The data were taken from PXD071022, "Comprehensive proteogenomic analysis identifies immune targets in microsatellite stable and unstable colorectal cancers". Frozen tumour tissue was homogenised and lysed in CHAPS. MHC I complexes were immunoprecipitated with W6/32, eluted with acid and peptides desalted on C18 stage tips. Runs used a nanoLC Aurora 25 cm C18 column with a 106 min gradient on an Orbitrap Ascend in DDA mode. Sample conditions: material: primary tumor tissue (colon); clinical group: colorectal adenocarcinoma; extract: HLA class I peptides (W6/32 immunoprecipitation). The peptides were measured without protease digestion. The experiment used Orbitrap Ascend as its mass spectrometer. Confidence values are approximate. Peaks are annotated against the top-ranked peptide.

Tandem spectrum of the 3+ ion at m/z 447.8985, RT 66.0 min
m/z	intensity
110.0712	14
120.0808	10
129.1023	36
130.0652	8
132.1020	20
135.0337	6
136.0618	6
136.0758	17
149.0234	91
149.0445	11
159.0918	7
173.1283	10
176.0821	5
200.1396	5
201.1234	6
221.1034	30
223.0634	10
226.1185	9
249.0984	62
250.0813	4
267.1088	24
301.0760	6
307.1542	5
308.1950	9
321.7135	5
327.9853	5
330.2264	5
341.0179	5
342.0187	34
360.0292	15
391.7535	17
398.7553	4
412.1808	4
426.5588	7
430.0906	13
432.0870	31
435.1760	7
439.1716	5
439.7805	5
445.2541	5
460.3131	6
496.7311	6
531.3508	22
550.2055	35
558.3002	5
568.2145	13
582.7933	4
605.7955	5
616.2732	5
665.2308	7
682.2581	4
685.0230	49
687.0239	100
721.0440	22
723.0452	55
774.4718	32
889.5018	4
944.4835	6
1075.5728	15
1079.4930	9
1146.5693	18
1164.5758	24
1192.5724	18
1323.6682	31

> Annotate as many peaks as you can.
110.0712 = immonium H, 132.1020 = y1, 159.0918 = immonium W, 249.0984 = b2-H2O, 267.1088 = b2, 321.7135 = y6-NH3^2, 330.2264 = y6^2, 435.1760 = b3-H2O, 439.1716 = internal HWD, 445.2541 = y8^2, 460.3131 = y4, 496.7311 = b8-H2O^2, 531.3508 = y5, 550.2055 = b4-H2O, 568.2145 = b4, 605.7955 = b10^2, 665.2308 = b5-H2O, 774.4718 = y7, 889.5018 = y8, 1075.5728 = y9, 1079.4930 = b9-H2O, 1192.5724 = b10-H2O

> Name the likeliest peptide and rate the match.
EHWDDKAKSLL
Assignment confidence: 99%

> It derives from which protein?
Lysine-specific demethylase 5B (KDM5B, Q9UGL1), residues 969 to 979.

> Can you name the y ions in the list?
y1, y4, y5, y6, y7, y8 and y9.

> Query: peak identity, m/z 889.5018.
The annotation at m/z 889.5018 is y8, which stands for the last 8 residues (DDKAKSLL), charge 1+.